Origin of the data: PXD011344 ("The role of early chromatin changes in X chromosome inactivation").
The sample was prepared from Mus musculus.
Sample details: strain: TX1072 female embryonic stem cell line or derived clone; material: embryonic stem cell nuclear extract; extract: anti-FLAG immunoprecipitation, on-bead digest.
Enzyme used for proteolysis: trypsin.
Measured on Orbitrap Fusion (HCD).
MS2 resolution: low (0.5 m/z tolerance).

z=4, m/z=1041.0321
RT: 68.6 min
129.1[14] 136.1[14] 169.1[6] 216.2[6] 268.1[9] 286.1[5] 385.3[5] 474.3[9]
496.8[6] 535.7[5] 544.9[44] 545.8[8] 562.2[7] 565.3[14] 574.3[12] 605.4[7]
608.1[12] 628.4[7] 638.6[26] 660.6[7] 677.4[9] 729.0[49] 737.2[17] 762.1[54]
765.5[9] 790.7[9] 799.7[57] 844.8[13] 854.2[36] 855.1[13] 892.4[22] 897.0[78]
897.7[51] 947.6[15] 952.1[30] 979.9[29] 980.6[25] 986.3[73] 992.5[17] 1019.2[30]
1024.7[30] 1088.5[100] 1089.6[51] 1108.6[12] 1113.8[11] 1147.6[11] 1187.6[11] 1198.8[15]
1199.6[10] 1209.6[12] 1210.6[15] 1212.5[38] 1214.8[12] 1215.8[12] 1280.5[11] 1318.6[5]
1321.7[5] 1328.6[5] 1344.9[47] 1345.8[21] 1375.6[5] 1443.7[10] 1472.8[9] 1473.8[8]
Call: RLHSAPGLDLSKPLTAEMEHVLYEPSTVPVSQDSSNVR as its M+1 isotope - 0.85
Molecular formula: C180H291N51O60S; Calculated monoisotopic mass: 4159.1008 Da; Matched intensity: 56%; Backbone bonds with an ion: 15 of 37; Protein: Ubiquitin carboxyl-terminal hydrolase 54 (Usp54, Q8BL06); Position in protein: 1309-1346; Species: Mus musculus; Neutral mass: 4160.099 Da (M+1 peak)
Peak labels: 129.1 is a1, 136.1 is imm Y, 474.3 is b9(2+), 544.9 is y10(2+), 562.2 is y5, 565.3 is b5, 574.3 is b11(2+), 638.6 is b12(2+), 677.4 is y6, 729.0 is b20(3+), 737.2 is y14(2+), 762.1 is b21(3+), 799.7 is b22(3+), 854.2 is b23(3+), 892.4 is y8, 897.0 is b24(3+), 947.6 is b9, 1088.5 is y10, 1089.6 is y10 13C, 1147.6 is b11, 1187.6 is y11, 1198.8 is b22(2+), 1280.5 is b23(2+), 1344.9 is b24(2+), 1375.6 is y13, 1472.8 is y14, 1473.8 is y14 13C